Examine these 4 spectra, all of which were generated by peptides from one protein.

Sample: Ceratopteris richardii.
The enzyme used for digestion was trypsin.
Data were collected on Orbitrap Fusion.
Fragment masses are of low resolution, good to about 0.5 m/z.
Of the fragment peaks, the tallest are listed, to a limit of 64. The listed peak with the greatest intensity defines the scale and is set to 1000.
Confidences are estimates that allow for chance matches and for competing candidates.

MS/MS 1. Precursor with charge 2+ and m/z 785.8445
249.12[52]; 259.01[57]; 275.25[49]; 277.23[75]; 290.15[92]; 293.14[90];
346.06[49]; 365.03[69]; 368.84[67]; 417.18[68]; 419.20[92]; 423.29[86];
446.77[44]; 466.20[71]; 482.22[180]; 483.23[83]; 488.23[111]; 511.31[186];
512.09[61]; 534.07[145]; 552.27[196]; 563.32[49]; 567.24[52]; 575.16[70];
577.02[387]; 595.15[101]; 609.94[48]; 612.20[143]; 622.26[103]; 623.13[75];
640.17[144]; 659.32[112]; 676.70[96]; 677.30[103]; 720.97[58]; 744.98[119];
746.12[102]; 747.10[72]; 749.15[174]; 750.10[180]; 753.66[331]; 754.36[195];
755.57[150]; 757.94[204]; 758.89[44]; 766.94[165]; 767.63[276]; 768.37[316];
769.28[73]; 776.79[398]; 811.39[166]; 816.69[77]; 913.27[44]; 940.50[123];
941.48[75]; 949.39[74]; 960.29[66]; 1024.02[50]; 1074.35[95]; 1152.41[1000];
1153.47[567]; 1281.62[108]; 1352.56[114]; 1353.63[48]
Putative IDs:
- AM(ox)AEPDEEAEHGLR (confidence 99%)
Peak labels: 482.22 y4, 811.39 y7, 940.50 y8, 1152.41 y10, 577.02 y10^2, 1281.62 y11, 1352.56 y12, 677.30 y12^2, 290.15 b3, 419.20 b4, 960.29 b9, 488.23 a5, 776.79 precursor-18^2, 941.48 y8 isotope, 1153.47 y10 isotope, 1353.63 y12 isotope

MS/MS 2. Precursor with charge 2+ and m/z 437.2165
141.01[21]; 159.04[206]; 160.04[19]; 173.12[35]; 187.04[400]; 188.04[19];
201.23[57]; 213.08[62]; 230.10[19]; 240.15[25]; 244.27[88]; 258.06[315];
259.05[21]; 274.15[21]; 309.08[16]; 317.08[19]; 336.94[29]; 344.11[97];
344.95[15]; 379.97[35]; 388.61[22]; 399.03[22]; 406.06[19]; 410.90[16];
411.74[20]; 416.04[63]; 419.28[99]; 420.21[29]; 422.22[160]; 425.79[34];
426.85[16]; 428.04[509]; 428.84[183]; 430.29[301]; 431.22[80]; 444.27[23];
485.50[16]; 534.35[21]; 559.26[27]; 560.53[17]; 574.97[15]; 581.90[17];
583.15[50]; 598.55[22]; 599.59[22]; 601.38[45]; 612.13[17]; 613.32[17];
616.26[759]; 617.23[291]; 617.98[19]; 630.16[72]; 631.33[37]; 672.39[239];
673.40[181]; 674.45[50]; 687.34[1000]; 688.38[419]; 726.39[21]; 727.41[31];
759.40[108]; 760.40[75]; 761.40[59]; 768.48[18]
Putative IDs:
- DAAWWPK (confidence 99%)
Peak labels: 244.27 y2, 430.29 y3, 616.26 y4, 687.34 y5, 344.11 y5^2, 187.04 b2, 258.06 b3, 444.27 b4, 630.16 b5, 727.41 b6, 240.15 b3-18, 428.04 precursor-18^2, 431.22 y3 isotope, 617.23 y4 isotope, 631.33 b5 isotope, 688.38 y5 isotope

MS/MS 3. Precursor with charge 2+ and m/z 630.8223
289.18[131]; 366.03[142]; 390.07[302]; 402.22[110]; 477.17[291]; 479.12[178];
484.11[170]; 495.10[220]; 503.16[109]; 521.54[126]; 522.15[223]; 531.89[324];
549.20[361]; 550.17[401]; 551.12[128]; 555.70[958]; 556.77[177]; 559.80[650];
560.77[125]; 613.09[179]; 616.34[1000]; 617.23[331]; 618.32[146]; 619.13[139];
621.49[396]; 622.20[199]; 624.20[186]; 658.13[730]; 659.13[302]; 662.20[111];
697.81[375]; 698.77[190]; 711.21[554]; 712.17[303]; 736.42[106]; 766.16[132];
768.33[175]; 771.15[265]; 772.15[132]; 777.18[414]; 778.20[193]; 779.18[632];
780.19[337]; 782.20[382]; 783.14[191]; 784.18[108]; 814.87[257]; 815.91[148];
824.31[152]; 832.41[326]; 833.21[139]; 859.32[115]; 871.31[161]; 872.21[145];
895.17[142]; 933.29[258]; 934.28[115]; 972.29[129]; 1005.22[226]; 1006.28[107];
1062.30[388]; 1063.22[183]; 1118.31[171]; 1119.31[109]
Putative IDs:
- AFFLASFSSQR (confidence 99%)
Peak labels: 390.07 y3, 477.17 y4, 624.20 y5, 711.21 y6, 782.20 y7, 366.03 b3, 479.12 b4, 550.17 b5, 871.31 b8, 522.15 a5 or y9^2, 621.49 precursor-18^2, 551.12 b5 isotope, 712.17 y6 isotope, 783.14 y7 isotope

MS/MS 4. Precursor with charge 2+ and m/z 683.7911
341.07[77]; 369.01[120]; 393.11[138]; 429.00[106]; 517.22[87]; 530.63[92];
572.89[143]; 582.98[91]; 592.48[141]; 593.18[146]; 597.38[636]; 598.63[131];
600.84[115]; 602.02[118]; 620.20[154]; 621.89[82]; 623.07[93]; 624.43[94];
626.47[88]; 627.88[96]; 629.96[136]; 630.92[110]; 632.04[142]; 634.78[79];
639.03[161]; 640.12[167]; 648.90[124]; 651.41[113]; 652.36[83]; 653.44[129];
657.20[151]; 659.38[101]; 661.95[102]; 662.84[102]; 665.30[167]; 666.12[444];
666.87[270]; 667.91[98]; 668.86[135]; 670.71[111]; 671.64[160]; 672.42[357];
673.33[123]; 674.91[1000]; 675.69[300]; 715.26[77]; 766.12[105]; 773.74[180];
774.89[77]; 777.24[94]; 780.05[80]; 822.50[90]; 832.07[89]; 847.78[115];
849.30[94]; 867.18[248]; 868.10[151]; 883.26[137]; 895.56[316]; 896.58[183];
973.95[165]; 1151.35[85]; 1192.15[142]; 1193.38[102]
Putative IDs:
- (pyro)-QAWMTDEEFAR (confidence 98%)
Peak labels: 393.11 y3, 766.12 y6, 867.18 y7, 369.01 b3, 1192.15 b10, 582.98 b5-18, 341.07 a3, 674.91 precursor-18^2, 868.10 y7 isotope

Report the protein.
Lipoxygenase (KP509_07G087700, A0A8T2UK21).

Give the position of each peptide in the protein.
QAWMTDEEFAR (320-330), AMAEPDEEAEHGLR (574-587), DAAWWPK (647-653), AFFLASFSSQR (717-727).

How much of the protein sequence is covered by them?
covered=43; length=822 residues; coverage=5%